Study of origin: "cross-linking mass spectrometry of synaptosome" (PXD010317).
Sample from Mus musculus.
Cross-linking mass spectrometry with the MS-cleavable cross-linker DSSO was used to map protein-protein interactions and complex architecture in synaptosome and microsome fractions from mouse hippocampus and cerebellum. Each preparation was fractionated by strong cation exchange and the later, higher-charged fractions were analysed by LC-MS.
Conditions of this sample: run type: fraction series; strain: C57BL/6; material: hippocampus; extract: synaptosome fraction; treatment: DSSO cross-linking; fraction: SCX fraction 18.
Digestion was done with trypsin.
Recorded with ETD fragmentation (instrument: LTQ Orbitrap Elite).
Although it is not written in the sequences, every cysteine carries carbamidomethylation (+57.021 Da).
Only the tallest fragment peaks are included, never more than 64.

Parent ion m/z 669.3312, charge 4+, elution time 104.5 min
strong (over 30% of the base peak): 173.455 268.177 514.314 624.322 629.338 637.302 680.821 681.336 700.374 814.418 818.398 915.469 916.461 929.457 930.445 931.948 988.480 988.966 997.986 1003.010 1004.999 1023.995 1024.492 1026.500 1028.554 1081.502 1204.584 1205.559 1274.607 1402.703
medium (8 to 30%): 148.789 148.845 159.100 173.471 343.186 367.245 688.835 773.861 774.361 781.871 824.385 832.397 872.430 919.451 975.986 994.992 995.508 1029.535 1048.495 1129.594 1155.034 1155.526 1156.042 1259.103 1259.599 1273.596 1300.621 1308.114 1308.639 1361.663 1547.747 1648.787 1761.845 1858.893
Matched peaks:
- z1 +R, 159.100
- z3 +SP, 343.186
- z6 +SPP, 624.322
- z7 +G, 681.336
- z8 +H, 818.398
- z9 +T, 919.451
- z10 +E, 1048.495
- z12 +QP, 1273.596
- z12 2+, 637.302
- z13 2+ +S, 680.821
- z14 2+ +W, 773.861
- z15 2+ +T, 824.385
- z18 2+ +NTL, 988.480
- z19 2+ +A, 1023.995
- z20 2+ +D, 1081.502
- z21 2+ +F, 1155.034
- z22 2+ +V, 1204.584
- c2 +LH, 268.177
- c3 +V, 367.245
- c4 +F, 514.314
- c5 +D, 629.338
- c6 +A, 700.374
- c7 +N, 814.418
- c8 +T, 915.469
- c9 +L, 1028.554
- c10 +T, 1129.594
- c12 +WS, 1402.703
- c16 2+, 929.457
- c17 2+ +H, 997.986
- c18 2+ +G, 1026.500
- c23 2+, 1259.103
- z12+H, 1274.607
- z16+H, 1761.845
- z14 2+ M+1, 774.361
- z19 2+ M+1, 1024.492
- z21 2+ M+1, 1155.526
- c23 2+ M+1, 1259.599
Plausible peptides: {"LHVFDANTLTWSQPETHGSPPSPR": "99%"}
Theoretical neutral mass: 2673.2936 Da; Precursor error: +0.8 ppm; Backbone bonds with an ion: 18 of 23; Source protein: Rab9 effector protein with kelch motifs (Rabepk, Q8VCH5); Location: 178-201; Order not fixed by the main ion series: L1-H2, Q13-P14, S19-P21, S22-P23